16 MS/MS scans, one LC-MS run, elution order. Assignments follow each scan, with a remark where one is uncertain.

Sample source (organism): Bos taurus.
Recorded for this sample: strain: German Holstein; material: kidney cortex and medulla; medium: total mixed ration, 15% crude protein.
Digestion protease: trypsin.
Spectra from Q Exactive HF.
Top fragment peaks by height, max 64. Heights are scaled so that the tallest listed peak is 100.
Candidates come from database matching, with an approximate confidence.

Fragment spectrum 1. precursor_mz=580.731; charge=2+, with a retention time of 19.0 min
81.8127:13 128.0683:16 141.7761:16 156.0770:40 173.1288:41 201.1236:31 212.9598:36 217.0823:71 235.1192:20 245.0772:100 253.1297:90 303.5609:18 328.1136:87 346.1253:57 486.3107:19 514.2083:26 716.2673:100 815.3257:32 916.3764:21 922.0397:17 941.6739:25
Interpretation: DETVSDC(+71.04)SPH
Match confidence: 0.99
Peak assignments: y1 156.0770, int(TV-28) 173.1288, int(TV) 201.1236, a2 217.0823, y2-18 235.1192, b2 245.0772, y2 253.1297, b3-18 328.1136, b3 346.1253, y4 514.2083, y6 716.2673, y8 916.3764

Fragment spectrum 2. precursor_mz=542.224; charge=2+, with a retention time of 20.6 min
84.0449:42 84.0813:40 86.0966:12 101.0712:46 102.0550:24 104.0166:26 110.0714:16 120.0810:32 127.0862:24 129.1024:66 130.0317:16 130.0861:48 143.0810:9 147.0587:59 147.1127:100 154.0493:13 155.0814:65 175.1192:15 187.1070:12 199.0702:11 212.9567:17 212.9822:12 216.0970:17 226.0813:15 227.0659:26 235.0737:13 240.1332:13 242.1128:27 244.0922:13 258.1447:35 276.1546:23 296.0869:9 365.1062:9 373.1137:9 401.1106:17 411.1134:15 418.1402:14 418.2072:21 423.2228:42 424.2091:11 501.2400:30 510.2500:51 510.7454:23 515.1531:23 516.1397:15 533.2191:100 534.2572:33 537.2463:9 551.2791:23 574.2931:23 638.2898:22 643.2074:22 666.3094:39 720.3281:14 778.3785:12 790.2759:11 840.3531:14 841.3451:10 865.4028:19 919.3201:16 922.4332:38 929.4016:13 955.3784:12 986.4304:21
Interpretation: QN(+0.98)C(+71.04)DQFEK
Match confidence: 0.98
Peak assignments: imm(E-18) 84.0449, imm(K-17) 84.0813, a1 101.0712, imm(E) 102.0550, imm(F) 120.0810, y1-18 129.1024, y1-17 130.0861, y1 147.1127, a2 216.0970, b2-18 226.0813, b2-17 227.0659, b2 244.0922, y2-18 258.1447, y2 276.1546, b3-17 401.1106, b3 418.1402, y3 423.2228, b4-18 515.1531, b4-17 516.1397, precursor-18(2+) 533.2191, y4-17 534.2572, y4 551.2791, b5-18 643.2074, y5 666.3094, b6-18 790.2759, y6 840.3531, b7-18 919.3201, y7 955.3784

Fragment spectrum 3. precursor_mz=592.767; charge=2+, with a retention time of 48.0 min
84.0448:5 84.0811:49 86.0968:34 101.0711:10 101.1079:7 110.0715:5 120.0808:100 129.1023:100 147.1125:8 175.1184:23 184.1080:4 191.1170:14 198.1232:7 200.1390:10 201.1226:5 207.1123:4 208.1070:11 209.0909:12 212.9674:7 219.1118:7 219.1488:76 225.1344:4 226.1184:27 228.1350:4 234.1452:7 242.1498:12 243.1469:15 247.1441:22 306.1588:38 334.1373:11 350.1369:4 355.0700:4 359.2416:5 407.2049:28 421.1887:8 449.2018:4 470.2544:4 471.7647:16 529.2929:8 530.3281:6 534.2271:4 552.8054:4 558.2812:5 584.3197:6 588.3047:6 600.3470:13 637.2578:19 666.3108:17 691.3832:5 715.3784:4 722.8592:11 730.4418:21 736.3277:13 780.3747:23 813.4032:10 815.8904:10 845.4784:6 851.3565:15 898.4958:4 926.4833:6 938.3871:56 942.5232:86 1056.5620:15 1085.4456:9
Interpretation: VFSDVTDDMR
Match confidence: 0.99
Peak assignments: imm(F) 120.0808, y1 175.1184, a2 219.1488, b2 247.1441, y2 306.1588, int(FSD) 350.1369, y3 421.1887, b4 449.2018, y9-18(2+) 534.2271, y5 637.2578, y6 736.3277, y7 851.3565, y8 938.3871, y9 1085.4456

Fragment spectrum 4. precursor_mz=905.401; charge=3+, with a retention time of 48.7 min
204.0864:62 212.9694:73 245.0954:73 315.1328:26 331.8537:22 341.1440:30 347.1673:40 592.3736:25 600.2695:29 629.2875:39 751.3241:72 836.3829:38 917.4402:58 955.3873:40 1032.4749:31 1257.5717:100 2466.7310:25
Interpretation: TTQTDAPEEAPAPM(+15.99)PENPLGSTDGDR via the M+1 peak
Match confidence: 0.55
Alternatives: anything else (0.45)
Peak assignments: int(PM(+15.99)) 245.0954, int(PEN) 341.1440, y3 347.1673, b6-18 600.2695, y12(2+) 629.2875, y14(2+) 751.3241, y9 917.4402, b9-18 955.3873, y12 1257.5717

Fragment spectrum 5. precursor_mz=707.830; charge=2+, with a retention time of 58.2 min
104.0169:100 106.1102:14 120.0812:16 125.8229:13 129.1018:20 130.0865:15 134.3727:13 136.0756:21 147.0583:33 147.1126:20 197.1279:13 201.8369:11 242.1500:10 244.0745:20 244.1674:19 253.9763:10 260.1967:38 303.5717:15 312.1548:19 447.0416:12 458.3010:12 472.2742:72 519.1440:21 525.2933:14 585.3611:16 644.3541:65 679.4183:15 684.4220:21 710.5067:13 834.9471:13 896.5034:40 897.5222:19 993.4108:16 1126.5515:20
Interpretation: C(+71.04)NDDPDVLPDLK
Match confidence: 0.99
Peak assignments: y1-18 129.1018, y1-17 130.0865, a1 147.0583, y1 147.1126, y2 260.1967, int(PDV) 312.1548, y4 472.2742, b4 519.1440, y5 585.3611, y6 684.4220, y8 896.5034, y10 1126.5515

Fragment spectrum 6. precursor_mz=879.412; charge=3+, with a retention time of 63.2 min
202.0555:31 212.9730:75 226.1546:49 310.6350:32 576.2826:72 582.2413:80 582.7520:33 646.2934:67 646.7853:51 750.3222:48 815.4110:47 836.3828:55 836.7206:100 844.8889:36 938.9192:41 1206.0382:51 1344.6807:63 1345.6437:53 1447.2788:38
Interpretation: KPPDADGC(+71.04)LHADPDLGVLC(+71.04)PTGC(+71.04)K via the M+1 peak
Match confidence: 0.60
Alternatives: anything else (0.40)
Peak assignments: b2 226.1546, y5 576.2826, b12(2+) 646.2934, y6 750.3222, y23(3+) 836.3828, y23(3+) iso1 836.7206, y12 1344.6807

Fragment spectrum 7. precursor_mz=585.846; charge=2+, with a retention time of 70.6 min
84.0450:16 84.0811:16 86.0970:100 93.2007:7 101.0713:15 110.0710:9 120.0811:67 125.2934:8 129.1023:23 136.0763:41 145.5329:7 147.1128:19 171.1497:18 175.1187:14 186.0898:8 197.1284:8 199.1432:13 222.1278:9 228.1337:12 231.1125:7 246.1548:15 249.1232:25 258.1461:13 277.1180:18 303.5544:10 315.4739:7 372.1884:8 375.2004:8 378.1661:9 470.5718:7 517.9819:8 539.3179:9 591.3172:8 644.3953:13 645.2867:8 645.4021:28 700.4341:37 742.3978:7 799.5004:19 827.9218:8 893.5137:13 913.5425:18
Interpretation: SGLNVIVLEAR
Match confidence: 0.99
Peak assignments: imm(E-18) 84.0450, imm(L/I) 86.0970, y1 175.1187, y2 246.1548, b3 258.1461, b4 372.1884, y3 375.2004, y6 700.4341, y7 799.5004, y8 913.5425

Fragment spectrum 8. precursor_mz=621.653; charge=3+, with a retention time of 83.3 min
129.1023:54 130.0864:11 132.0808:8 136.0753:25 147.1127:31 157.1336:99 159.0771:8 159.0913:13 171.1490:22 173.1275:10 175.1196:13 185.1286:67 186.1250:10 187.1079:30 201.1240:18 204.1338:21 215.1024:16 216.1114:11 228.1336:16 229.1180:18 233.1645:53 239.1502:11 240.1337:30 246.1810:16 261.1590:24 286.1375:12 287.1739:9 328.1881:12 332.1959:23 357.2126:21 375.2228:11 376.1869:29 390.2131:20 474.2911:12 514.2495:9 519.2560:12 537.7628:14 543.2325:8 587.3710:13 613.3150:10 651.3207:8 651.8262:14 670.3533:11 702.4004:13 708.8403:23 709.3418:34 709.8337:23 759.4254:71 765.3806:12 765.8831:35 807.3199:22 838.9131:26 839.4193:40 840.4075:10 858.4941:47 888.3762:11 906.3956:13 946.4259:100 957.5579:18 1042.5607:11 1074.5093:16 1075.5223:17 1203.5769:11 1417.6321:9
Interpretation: M(+31.99)SINAEEVVVGDLVEVK
Match confidence: 0.75
Alternatives: anything else (0.25)
Peak assignments: y1-18 129.1023, y1-17 130.0864, y1 147.1127, y2 246.1810, int(GDL) 286.1375, int(EVV) 328.1881, y3-18 357.2126, y3 375.2228, y4 474.2911, y5 587.3710, y6 702.4004, y7 759.4254, b7 807.3199, y8 858.4941, b8-18 888.3762, b8 906.3956, y9 957.5579

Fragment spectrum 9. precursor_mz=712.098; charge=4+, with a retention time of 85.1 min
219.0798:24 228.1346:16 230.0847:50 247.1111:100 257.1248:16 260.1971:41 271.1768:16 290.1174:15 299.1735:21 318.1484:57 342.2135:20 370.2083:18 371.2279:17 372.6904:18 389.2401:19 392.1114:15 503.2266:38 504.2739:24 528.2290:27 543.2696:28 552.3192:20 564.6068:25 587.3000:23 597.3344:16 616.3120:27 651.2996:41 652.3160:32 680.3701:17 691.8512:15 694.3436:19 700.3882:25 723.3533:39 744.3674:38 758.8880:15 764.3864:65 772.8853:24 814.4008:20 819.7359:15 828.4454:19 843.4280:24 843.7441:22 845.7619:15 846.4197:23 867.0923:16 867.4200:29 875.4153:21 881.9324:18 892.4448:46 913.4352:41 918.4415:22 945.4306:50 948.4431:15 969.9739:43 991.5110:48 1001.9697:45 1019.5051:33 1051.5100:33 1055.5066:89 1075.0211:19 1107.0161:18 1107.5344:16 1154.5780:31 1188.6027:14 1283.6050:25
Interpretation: VM(+31.99)AAGGLQVLGHMHQEVYQIM(+15.99)DEIK
Match confidence: 0.20
Alternatives: VMAAGGLQVLGHM(+31.99)HQEVYQIM(+15.99)DEIK (0.10); anything else (0.70)
Peak assignments (best match): int(GGL) 228.1346, int(AAGG) 257.1248, y2 260.1971, int(GLQ) 299.1735, y3-18 371.2279, y3 389.2401, int(M(+15.99)DE) 392.1114, y4 504.2739, b16(3+) 564.6068, y5-64 587.3000, y5 651.2996, y6-64 700.3882, y6 764.3864, b15-18(2+) 772.8853, y21(3+) 814.4008, y7-64 828.4454, b16(2+) 846.4197, y7-17 875.4153, y7 892.4448, y8-64 991.5110, y8 1055.5066, y18(2+) 1107.5344, y9 1154.5780, y10 1283.6050

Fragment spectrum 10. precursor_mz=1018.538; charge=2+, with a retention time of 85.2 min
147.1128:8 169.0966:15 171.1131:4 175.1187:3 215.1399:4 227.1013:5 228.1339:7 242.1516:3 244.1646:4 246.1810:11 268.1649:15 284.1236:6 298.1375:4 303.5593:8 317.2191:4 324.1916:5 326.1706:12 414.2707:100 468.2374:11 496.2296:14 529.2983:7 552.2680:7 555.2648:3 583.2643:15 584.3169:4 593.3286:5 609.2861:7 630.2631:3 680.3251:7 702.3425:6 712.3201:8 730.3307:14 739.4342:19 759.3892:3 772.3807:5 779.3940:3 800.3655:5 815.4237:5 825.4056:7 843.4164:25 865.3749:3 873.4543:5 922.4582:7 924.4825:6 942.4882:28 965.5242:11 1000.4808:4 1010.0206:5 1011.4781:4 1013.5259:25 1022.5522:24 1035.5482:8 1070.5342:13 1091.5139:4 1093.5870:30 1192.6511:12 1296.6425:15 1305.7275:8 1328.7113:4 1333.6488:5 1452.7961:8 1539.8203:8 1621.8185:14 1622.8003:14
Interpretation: AVGMHSFLVAGPEPLDPAVK via the M+1 peak
Match confidence: 0.99
Peak assignments: y1 147.1128, int(PA) 169.0966, b2 171.1131, int(PE) 227.1013, b3 228.1339, y2 246.1810, int(PAV) 268.1649, int(GPE) 284.1236, y3 317.2191, int(PLD) 326.1706, y4 414.2707, a5 468.2374, b5 496.2296, y5 529.2983, int(PEPLD) 552.2680, b6 583.2643, int(PLDPAV) 593.3286, a7 702.3425, b7-18 712.3201, b7 730.3307, y7 739.4342, a8 815.4237, b8-18 825.4056, b8 843.4164, b9-18 924.4825, b9 942.4882, y9 965.5242, b10 1013.5259, y10 1022.5522, b11 1070.5342, y11 1093.5870, y12 1192.6511, b13 1296.6425, y13 1305.7275, y14 1452.7961, y15 1539.8203, b16 1621.8185

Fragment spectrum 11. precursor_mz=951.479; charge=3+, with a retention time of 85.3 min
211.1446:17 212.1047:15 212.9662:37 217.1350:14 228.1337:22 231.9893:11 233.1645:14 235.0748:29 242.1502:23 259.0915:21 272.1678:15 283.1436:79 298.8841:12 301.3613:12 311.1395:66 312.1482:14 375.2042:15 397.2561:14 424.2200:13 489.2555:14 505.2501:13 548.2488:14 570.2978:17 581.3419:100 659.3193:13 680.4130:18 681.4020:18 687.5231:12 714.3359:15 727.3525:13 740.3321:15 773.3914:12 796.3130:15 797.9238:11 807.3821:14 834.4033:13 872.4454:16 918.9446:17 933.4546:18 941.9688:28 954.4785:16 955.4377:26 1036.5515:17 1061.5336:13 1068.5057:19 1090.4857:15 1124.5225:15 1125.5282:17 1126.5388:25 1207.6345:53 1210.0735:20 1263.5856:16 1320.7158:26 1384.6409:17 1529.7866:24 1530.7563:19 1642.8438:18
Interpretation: FYIQGGDWGALIC(+71.04)TNM(+15.99)AQLVPSHIK via the M+3 peak
Match confidence: 0.50
Alternatives: FYIQGGDWGALIC(+71.04)TN(+0.98)M(+15.99)AQLVPSHIK via the M+2 peak (0.05); anything else (0.45)
Peak assignments (best match): int(GAL) 242.1502, a2 283.1436, b2 311.1395, y3 397.2561, b3 424.2200, y5 581.3419, y6 680.4130

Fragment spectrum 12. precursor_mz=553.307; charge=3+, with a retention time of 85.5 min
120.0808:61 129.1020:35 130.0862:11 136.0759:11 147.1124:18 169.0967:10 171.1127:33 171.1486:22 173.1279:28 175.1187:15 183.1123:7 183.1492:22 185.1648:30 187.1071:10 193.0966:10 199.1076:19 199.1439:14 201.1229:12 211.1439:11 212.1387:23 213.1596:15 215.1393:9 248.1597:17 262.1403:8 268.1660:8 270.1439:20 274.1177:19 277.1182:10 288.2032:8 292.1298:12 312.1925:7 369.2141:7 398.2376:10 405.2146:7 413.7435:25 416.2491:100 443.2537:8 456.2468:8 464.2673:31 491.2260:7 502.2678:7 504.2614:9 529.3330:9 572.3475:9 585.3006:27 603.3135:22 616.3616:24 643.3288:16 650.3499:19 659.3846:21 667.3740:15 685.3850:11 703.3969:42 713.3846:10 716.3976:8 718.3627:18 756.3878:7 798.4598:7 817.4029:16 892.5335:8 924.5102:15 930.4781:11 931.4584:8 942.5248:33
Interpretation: TPIGSFLGS(-18.01)LSSLPATK
Match confidence: 0.75
Alternatives: TPIGSFLGSLS(-18.01)SLPATK (0.10); anything else (0.15)
Peak assignments (best match): imm(F) 120.0808, y1-18 129.1020, y1-17 130.0862, y1 147.1124, int(PA) 169.0967, a2 171.1127, int(LS-28) 173.1279, int(S(-18.01)L) 183.1123, int(PI-28) 183.1492, b2 199.1076, int(LS) 201.1229, int(PI) 211.1439, y2 248.1597, int(PIG) 268.1660, int(S(-18.01)LS) 270.1439, int(GSF-18) 274.1177, int(GSF) 292.1298, b3 312.1925, b4 369.2141, y4-18 398.2376, int(IGSF) 405.2146, y4 416.2491, y9(2+) 443.2537, b5 456.2468, int(PIGSF) 502.2678, y5 529.3330, b6-18 585.3006, b6 603.3135, y6 616.3616, y7-18 685.3850, y7 703.3969, b7 716.3976, y10-18 924.5102, y10 942.5248

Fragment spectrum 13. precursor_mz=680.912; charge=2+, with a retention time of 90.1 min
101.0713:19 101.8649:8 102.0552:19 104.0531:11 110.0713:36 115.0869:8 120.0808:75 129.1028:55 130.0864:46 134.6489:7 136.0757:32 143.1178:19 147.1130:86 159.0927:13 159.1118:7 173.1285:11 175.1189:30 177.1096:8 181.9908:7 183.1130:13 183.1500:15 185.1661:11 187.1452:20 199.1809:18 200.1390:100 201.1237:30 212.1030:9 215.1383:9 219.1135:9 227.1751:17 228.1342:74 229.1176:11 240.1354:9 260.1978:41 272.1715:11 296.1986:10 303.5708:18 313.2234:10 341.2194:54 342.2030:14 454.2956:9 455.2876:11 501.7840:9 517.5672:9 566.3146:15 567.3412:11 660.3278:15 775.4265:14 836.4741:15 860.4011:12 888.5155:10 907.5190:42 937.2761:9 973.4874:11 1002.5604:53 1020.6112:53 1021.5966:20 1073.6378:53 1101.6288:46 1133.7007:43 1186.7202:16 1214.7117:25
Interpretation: NLLLAEVINVIK with a sodium ion in place of a proton (+21.982 Da) (unlocalised)
Match confidence: 0.90
Peak assignments: y1-18 129.1028, y1-17 130.0864, y1 147.1130, int(LL-28) 199.1809, a2 200.1390, int(LL) 227.1751, b2 228.1342, y2 260.1978, a3 313.2234, b3 341.2194, b4 454.2956, y10(2+) 567.3412, b7 775.4265, y7 836.4741, b8 888.5155, y8 907.5190, b9 1002.5604, y9 1020.6112, a10 1073.6378, b10 1101.6288, y10 1133.7007, a11 1186.7202, b11 1214.7117

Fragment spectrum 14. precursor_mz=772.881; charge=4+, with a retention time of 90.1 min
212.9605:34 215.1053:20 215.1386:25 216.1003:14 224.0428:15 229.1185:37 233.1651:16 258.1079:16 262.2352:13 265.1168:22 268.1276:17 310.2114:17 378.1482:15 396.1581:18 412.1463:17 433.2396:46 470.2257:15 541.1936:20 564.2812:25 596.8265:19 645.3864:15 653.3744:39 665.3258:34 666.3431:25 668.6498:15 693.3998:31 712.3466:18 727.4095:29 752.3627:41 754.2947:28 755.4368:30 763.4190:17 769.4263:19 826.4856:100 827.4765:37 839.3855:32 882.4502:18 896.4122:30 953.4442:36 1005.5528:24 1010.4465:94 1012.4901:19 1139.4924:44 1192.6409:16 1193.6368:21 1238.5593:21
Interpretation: VPLIGFAGAPWTLMTYMVEGGGSSTMSQAK via the M+1 peak
Match confidence: 0.90
Peak assignments: int(TL) 215.1386, int(VE) 229.1185, int(TY) 265.1168, b3 310.2114, int(MTY-18) 378.1482, int(MTY) 396.1581, y4 433.2396, y5 564.2812, y6 665.3258, y7 752.3627, b8 755.4368, b9 826.4856, y8 839.3855, y9 896.4122, y10 953.4442, y11 1010.4465, y12 1139.4924, b12-18 1192.6409, b12-18 iso1 1193.6368, y13 1238.5593

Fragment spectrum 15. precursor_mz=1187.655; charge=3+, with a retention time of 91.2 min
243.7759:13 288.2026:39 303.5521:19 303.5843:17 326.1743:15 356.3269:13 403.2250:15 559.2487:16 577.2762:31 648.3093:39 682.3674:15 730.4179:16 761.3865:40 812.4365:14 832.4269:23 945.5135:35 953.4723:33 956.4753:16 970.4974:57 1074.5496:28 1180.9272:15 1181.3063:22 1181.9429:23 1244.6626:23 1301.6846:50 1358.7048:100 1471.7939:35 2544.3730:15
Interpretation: AMINEIANLPVPTIAAIDGLALGGGLELALAC(+71.04)DIR via the M+1 peak
Match confidence: 0.90
Peak assignments: y2 288.2026, y3 403.2250, b5 559.2487, y4 577.2762, y5 648.3093, y6 761.3865, y7 832.4269, y8 945.5135, b9-17 953.4723, b9 970.4974, y9 1074.5496, precursor-18(3+) 1181.3063, y11 1244.6626, y12 1301.6846, y13 1358.7048, y14 1471.7939

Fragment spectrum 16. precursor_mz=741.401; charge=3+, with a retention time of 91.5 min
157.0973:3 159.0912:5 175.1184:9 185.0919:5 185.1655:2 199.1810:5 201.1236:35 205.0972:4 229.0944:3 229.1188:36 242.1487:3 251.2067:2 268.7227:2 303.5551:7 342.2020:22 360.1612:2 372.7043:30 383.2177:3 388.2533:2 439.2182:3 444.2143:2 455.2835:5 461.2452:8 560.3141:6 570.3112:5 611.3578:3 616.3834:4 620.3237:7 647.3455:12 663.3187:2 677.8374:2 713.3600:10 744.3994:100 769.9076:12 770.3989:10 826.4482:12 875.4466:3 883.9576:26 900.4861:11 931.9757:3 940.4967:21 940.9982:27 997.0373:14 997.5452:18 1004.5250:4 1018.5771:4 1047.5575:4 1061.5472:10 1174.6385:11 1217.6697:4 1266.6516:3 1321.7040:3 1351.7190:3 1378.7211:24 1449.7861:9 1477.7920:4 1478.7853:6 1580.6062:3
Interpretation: VEILNELYQQKEM(+15.99)ALQKK via the M+1 peak
Match confidence: 0.85
Alternatives: anything else (0.15)
Peak assignments: a2 201.1236, b2 229.1188, int(LQ) 242.1487, b3 342.2020, b4 455.2835, y9(2+) 560.3141, b12(2+) 744.3994, y14-17(2+) 875.4466, y14(2+) 883.9576, y15-17(2+) 931.9757, y15(2+) 940.4967, y15(2+) iso1 940.9982, y16(2+) 997.0373, y16(2+) iso1 997.5452, y17(2+) 1061.5472